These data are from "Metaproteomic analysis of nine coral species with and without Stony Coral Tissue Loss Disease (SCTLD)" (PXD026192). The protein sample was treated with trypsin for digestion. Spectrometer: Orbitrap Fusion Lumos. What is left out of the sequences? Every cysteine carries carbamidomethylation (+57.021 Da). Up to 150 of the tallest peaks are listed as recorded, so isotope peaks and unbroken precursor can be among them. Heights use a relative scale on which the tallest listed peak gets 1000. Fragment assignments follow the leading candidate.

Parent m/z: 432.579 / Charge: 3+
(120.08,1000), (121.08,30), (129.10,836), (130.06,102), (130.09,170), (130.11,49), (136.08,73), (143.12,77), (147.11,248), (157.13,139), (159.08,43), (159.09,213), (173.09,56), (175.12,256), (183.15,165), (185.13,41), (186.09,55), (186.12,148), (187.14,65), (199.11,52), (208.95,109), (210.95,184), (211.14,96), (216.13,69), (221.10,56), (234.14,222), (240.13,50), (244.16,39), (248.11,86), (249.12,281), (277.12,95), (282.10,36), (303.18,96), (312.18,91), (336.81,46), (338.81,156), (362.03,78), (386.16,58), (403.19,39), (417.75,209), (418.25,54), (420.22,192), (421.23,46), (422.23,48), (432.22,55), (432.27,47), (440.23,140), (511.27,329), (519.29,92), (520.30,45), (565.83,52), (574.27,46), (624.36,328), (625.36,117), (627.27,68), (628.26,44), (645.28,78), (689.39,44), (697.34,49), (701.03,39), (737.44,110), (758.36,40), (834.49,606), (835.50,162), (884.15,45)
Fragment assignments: {"175.12": "y1", "312.18": "y2", "440.23": "y3", "511.27": "y4", "624.36": "y5", "737.44": "y6", "834.49": "y7", "417.75": "y7 2+", "277.12": "b2", "422.23": "y3-H2O", "565.83": "y10-H2O 2+", "249.12": "a2", "157.13": "int. LA-CO", "183.15": "int. PL-CO", "185.13": "int. LA", "186.12": "int. GK", "211.14": "int. PL", "120.08": "imm. F", "121.08": "imm. F 13C", "418.25": "y7 2+ 13C", "625.36": "y5 13C", "835.50": "y7 13C"}
Plausible peptides:
#1 FEGKPLLAQHR (near certain)
Formula: C59H94N18O15; Calculated mass: 1294.7146 Da; Matched intensity: 51%; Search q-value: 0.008